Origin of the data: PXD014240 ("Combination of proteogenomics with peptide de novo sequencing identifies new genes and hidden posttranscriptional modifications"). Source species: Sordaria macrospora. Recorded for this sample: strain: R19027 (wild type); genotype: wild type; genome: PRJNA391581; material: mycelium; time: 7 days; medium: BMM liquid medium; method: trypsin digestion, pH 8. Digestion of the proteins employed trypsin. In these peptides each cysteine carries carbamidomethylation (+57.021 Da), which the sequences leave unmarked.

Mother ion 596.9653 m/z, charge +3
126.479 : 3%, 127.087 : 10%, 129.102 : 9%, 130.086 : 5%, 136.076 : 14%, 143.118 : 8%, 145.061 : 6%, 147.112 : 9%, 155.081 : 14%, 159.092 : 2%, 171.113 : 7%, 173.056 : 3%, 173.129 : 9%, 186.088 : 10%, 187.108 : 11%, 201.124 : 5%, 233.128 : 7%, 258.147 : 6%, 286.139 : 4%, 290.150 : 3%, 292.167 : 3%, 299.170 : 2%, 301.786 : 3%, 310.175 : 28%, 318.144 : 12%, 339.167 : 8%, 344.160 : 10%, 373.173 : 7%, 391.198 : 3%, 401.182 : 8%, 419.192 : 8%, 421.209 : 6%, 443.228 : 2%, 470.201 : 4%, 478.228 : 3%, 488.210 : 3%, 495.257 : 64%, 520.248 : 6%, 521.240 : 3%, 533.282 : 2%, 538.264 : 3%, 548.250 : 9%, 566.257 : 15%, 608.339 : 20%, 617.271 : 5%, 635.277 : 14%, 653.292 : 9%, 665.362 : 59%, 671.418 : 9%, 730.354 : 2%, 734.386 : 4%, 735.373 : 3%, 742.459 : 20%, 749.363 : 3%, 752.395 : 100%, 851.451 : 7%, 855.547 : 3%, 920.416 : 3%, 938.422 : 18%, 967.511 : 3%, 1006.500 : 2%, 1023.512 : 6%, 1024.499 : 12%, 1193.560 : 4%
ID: GPYTFSIGDVSGLGQYK (confident, 99%)
Precursor error: +0.6 ppm; Share of listed intensity explained: 83%; Protein: Ubiquitin-activating enzyme E1 1 (SMACR_01774, A0A8S9A3E3); Location: 250-266; Organism: Sordaria macrospora; Observed mass: 1787.874 Da; Residues whose order the peaks leave open: G1-P2, G8-D9, G14-Q15
Peak annotations: a2 at 127.087 | y1-H2O at 129.102 | y1-NH3 at 130.086 | immonium Y at 136.076 | internal-IG-CO at 143.118 | internal-SG at 145.061 | y1 at 147.112 | b2 at 155.081 | internal-IG at 171.113 | internal-GD at 173.056 | internal-SI-CO at 173.129 | internal-GQ at 186.088 | internal-VS at 187.108 | internal-SI at 201.124 | internal-SIG at 258.147 | internal-IGD at 286.139 | a3 at 290.150 | y2-H2O at 292.167 | internal-LGQ at 299.170 | y2 at 310.175 | b3 at 318.144 | internal-SIGD at 373.173 | a4 at 391.198 | b4-H2O at 401.182 | b4 at 419.192 | y3-NH3 at 421.209 | y4-NH3 at 478.228 | y4 at 495.257 | a5 at 538.264 | b5-H2O at 548.250 | b5 at 566.257 | y5 at 608.339 | b6-H2O at 635.277 | b6 at 653.292 | y6 at 665.362 | y7-H2O at 734.386 | y7-NH3 at 735.373 | y7 at 752.395 | y8 at 851.451 | b9-H2O at 920.416 | b9 at 938.422 | y10 at 1023.512